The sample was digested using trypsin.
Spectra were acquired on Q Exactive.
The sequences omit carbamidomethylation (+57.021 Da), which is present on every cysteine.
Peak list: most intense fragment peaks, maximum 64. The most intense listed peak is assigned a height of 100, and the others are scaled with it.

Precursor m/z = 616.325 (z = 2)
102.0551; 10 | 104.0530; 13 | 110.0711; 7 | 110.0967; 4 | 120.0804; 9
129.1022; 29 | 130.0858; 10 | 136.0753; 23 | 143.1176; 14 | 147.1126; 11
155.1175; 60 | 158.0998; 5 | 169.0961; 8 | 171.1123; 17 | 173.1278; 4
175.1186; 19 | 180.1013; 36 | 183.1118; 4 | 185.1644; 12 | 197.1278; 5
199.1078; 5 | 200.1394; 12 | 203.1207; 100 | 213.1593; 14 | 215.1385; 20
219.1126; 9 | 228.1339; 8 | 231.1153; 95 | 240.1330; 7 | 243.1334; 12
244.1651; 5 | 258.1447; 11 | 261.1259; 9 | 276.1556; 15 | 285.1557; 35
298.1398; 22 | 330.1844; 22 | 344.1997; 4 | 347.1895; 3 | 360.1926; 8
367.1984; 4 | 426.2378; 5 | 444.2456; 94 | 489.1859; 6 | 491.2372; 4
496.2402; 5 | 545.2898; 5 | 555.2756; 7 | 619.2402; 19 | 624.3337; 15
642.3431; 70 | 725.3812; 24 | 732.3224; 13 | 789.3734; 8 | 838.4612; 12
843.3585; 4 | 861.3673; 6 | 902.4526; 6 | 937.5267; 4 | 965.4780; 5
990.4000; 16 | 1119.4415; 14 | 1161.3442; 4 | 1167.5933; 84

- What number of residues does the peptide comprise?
  Number of residues: 11.

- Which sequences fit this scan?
    VMVLM(ox)PTPAEK: almost certain, 99%

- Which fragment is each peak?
  147.11: y1
276.16: y2
347.19: y3
444.25: y4
545.29: y5
642.34: y6
789.37: y7
902.45: y8
231.12: b2
330.18: b3
129.10: y1-H2O
130.09: y1-NH3
258.14: y2-H2O
426.24: y4-H2O
624.33: y6-H2O
725.38: y7-CH4SO
838.46: y8-CH4SO
937.53: y9-CH4SO
203.12: a2
169.10: PA internal
171.11: PT-CO internal
185.16: VL-CO internal
199.11: PT internal
213.16: VL internal
261.13: LM(ox) internal
298.14: PAE internal
344.20: MVL internal
360.19: VLM(ox) internal
367.20: PTPA internal
491.24: MVLM(ox) internal
496.24: PTPAE internal
102.06: E immonium
104.05: M immonium